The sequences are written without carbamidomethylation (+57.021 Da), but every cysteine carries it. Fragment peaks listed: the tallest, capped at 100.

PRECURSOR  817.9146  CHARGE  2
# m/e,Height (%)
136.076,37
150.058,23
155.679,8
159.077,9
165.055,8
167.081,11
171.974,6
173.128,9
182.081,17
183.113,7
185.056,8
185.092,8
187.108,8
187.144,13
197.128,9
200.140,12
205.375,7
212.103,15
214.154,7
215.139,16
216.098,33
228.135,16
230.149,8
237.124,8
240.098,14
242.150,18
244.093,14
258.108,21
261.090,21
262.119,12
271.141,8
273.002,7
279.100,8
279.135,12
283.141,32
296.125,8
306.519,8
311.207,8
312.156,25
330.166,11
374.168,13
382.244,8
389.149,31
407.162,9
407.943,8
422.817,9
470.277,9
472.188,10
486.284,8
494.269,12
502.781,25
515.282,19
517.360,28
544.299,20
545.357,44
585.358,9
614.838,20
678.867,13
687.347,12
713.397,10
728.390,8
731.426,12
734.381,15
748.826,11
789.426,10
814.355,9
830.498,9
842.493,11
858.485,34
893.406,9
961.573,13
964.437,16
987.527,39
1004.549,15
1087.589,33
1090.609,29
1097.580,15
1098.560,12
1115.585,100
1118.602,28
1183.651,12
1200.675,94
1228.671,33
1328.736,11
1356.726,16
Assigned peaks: {"150.058": "y1", "279.100": "y2", "407.162": "y3", "545.357": "b4", "858.485": "b7", "987.527": "b8", "494.269": "b8(2+)", "1115.585": "b9", "1228.671": "b10", "614.838": "b10(2+)", "1356.726": "b11", "678.867": "b11(2+)", "261.090": "y2-H2O", "389.149": "y3-H2O", "1097.580": "b9-H2O", "1098.560": "b9-NH3", "734.381": "b12-H2O(2+)", "517.360": "a4", "1087.589": "a9", "1200.675": "a10", "1328.736": "a11"}
Candidate sequences:
1) RKLFPSEEQIQEM | very high
PTMs: none | Chemical formula: C71H115N19O23S | Cleavages seen: 7 of 12 | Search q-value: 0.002 | Protein match: Ribosomal RNA-processing protein 7 homolog (ZC434.4, Q23314) | Organism: Caenorhabditis elegans | Cleavage: one end was not made by the enzyme

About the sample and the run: Material from Caenorhabditis elegans was analysed. Conditions of this sample: strain: syp-4::ha(ie29); gfp::cosa-1(meIs8); genotype: HA-tagged SYP-4, GFP-tagged COSA-1; material: meiotic nuclei from germline; time: young adult (48 hours after L1); medium: peptone-enriched nematode growth medium with E. coli OP50; treatment: bait: anti-HA antibody (SYP-4::HA); extract: anti-HA immunoprecipitation, in-gel digestion. The digest was prepared with chymotrypsin.